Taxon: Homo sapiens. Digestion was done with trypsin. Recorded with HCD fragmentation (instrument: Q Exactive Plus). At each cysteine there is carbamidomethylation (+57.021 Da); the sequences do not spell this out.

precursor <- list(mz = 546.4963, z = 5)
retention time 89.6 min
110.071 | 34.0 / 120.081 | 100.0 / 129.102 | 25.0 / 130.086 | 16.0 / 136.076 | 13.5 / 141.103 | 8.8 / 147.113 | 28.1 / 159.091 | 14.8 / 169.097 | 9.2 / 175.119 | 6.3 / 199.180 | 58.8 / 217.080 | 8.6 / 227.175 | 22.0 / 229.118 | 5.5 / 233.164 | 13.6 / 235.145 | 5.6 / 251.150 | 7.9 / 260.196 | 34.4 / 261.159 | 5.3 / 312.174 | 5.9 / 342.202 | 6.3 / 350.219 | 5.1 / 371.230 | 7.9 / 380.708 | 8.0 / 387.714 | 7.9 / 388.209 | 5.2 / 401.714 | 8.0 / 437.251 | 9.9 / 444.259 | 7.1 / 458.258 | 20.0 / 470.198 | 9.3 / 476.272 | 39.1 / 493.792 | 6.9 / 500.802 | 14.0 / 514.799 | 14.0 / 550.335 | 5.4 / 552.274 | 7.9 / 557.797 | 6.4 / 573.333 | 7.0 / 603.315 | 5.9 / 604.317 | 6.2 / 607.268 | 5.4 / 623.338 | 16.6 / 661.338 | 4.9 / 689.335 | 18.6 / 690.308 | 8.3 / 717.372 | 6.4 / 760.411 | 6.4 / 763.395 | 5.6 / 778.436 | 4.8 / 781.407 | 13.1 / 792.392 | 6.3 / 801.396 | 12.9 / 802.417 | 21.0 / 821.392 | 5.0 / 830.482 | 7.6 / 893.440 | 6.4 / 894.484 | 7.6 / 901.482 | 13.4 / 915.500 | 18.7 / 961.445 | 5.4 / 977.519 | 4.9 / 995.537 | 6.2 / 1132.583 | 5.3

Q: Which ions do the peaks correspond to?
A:
y1 +K: 147.113
y2 +I: 260.196
y4 +SE: 476.272
y5 +F: 623.338
y5++: 312.174
y7 +GT: 781.407
y8 +L: 894.484
y9 +T: 995.537
y10 +H: 1132.583
y14++: 801.396
b2 +IL: 227.175
b3 +D: 342.202
b7: 778.436
b8 +H: 915.500
b8++: 458.258
b9++ +L: 514.799
y1-H2O: 129.102
y1-NH3: 130.086
y3-H2O: 371.230
y7-H2O: 763.395
y9-H2O: 977.519
y10-H2O++: 557.797
y14-H2O++: 792.392
a2: 199.180
int. PA-CO: 141.103
int. PA: 169.097
int. SE: 217.080
int. LD: 229.118
int. LH: 251.150
int. VLH: 350.219
int. LHH: 388.209
int. SVLH: 437.251
int. PAWD: 470.198
imm H: 110.071
imm F: 120.081
imm W: 159.091

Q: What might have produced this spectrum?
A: {"ILDSVLHHLVPAWDHTLGTFSEIK": "99%"}

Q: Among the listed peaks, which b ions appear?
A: b2, b3, b7, b8 and b9.

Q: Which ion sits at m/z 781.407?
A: The annotation at m/z 781.407 is y7, which stands for the last 7 residues (GTFSEIK), charge 1+.